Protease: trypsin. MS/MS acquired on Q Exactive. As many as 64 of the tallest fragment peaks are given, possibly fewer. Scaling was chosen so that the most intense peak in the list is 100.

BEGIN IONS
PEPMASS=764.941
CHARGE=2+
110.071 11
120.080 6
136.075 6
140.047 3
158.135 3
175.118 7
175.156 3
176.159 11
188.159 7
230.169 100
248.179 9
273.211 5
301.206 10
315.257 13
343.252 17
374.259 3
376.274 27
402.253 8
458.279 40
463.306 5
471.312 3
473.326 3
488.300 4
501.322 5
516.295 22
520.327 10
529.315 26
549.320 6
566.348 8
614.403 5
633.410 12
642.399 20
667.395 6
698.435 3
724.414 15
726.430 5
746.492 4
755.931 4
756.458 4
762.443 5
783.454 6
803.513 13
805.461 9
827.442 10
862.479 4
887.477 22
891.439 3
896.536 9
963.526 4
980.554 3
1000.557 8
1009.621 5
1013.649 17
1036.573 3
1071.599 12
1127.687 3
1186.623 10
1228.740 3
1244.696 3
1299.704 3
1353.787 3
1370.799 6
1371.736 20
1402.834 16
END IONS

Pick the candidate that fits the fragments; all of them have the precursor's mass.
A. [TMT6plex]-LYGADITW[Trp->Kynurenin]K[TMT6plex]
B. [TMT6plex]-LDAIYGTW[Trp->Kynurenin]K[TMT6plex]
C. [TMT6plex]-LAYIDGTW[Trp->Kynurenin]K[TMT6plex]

Which one? B, [TMT6plex]-LDAIYGTW[Trp->Kynurenin]K[TMT6plex].

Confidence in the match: probable
Peak assignments:
ion	m/z
imm(Y)	136.08
cleaved tag	230.17
a1	315.26
b1	343.25
y1	376.27
b2	458.28
a3	501.32
b3	529.32
y2-NH3	549.32
y2	566.35
a4	614.40
b4	642.40
y3	667.40
y4	724.41
precursor-H2O²⁺	755.93
b5	805.46
b6	862.48
y5	887.48
b7	963.53
y6	1000.56
y7	1071.60
y8	1186.62